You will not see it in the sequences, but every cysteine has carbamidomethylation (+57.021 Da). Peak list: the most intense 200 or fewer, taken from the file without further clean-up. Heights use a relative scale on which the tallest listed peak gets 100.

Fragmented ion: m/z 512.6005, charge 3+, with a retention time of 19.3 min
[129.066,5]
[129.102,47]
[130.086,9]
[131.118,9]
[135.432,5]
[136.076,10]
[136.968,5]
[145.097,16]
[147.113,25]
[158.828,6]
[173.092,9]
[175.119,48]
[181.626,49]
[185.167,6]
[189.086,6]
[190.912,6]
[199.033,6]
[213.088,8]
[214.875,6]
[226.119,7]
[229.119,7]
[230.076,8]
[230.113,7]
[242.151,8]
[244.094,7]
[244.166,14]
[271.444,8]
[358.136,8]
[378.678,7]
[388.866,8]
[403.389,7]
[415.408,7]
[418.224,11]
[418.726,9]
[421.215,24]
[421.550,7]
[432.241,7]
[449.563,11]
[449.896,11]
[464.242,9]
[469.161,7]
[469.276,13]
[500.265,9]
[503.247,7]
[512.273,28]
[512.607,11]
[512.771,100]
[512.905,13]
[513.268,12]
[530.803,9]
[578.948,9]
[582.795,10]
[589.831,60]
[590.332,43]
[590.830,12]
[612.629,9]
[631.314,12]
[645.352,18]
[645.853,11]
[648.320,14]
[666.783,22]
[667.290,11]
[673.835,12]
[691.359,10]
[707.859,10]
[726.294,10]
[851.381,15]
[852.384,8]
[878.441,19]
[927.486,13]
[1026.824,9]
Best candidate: NDQPQQDLKPQPK - confident
Modified residues: none
Intensity explained: 27%
Bond coverage: 6 of 12
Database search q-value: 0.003
Fragment matches: 129.102 [y1-H2O] | 130.086 [y1-NH3] | 147.113 [y1] | 230.076 [b2] | 244.166 [y2] | 358.136 [b3] | 469.276 [y4] | 582.795 [b10 2+] | 589.831 [y10 2+] | 590.332 [y10 2+ M+1] | 590.830 [y10 2+ M+2] | 645.352 [y11-NH3 2+] | 645.853 [y11-NH3 2+ M+1]

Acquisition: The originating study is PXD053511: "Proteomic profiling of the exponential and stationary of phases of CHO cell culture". The biological material was derived from Cricetulus griseus. Sample details: strain: CHO-K1GS (non-antibody producing); material: cell pellet; medium: CD FortiCHO with 4 mM L-glutamine; treatment: cycloheximide before harvest; dose: 100 µg/ml for 5 min; time: 96 h (exponential phase). Peptides were produced with trypsin as the protease. The fragmentation method was HCD, and the measurements were made on Orbitrap Eclipse.